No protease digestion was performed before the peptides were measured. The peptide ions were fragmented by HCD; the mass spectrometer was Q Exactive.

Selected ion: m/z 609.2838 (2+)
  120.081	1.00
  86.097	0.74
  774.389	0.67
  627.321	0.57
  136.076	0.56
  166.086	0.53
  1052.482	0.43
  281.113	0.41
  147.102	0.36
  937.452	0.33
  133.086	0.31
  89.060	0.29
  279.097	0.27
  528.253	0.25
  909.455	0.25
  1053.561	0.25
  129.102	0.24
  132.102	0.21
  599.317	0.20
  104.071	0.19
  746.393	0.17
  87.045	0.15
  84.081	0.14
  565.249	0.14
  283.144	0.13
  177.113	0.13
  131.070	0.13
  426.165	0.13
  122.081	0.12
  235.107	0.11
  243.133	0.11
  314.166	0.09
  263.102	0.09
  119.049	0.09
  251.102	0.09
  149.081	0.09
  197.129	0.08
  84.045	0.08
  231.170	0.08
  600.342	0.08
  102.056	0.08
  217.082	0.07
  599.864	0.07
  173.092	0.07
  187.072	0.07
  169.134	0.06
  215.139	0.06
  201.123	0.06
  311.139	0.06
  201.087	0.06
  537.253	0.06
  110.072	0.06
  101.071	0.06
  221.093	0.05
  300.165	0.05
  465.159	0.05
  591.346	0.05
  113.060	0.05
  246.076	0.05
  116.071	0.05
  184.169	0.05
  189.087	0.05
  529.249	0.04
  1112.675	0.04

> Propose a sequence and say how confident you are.
REQNVFYDF
Confidence: 99%

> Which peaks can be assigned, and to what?
120.081 [F immonium], 774.389 [b6], 627.321 [b5], 136.076 [Y immonium], 166.086 [y1], 1052.482 [b8], 281.113 [y2], 937.452 [b7], 279.097 [int(YD)], 528.253 [b4], 909.455 [a7], 746.393 [a6], 283.144 [int(FY-CO)], 426.165 [y3-H2O], 314.166 [b5^2], 263.102 [y2-H2O], 251.102 [int(YD-CO)], 84.045 [E-H2O immonium], 102.056 [E immonium], 311.139 [int(FY)], 101.071 [Q immonium]

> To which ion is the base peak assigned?
The ion observed at m/z 120.081 is F immonium. It represents the immonium ion of phenylalanine.

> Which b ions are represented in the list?
b4, b5, b6, b7 and b8.

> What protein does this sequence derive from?
Kelch repeat and BTB domain-containing protein 3 (KBTBD3, Q8NAB2), residues 46 to 54.